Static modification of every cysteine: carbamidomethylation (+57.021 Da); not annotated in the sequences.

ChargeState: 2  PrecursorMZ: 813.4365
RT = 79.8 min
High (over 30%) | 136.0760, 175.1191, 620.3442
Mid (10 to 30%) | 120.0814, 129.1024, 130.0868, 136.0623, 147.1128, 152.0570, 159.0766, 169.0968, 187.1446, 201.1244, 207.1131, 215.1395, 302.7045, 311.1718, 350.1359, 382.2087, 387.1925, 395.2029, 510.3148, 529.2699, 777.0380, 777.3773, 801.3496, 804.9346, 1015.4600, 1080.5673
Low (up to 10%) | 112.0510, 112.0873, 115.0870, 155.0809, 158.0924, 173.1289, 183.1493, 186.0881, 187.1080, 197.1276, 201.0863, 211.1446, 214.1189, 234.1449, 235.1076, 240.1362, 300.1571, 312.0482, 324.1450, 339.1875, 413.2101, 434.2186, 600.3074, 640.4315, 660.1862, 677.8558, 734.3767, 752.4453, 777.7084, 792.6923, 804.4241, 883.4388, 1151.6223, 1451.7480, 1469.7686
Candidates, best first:
#1 SAIDAAAQEELPVRR | near certain
Matched intensity: 38%
Backbone bonds with an ion: 7 of 14
Protein match: Striatin N-terminal domain-containing protein (cash-1, A0A486WY88)
Position in protein: 290-304
Measured neutral mass: 1624.858 Da
Order not shown by the fragments: S1-A2, Q8-E10, L11-R14
Assigned peaks:
y11++: 620.34
y1: 175.12
b2: 159.08
b6: 529.27
y4-NH3: 510.31
b4: 387.19
y9-NH3: 1080.57
parent-NH3++: 804.93
y5: 640.43
parent-H2O++: 804.42
y1-NH3: 158.09
b14: 1451.75
b7: 600.31
internal AID: 300.16
y6-NH3: 752.45
internal AAA: 214.12
immonium R-NH3: 112.09
y12++: 677.86
y10-NH3: 1151.62

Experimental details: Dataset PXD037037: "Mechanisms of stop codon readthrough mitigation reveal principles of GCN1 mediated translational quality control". Species in the dataset: Caenorhabditis elegans and Homo sapiens. The digesting enzyme was trypsin. Fragmentation by HCD; spectra measured on Q Exactive HF.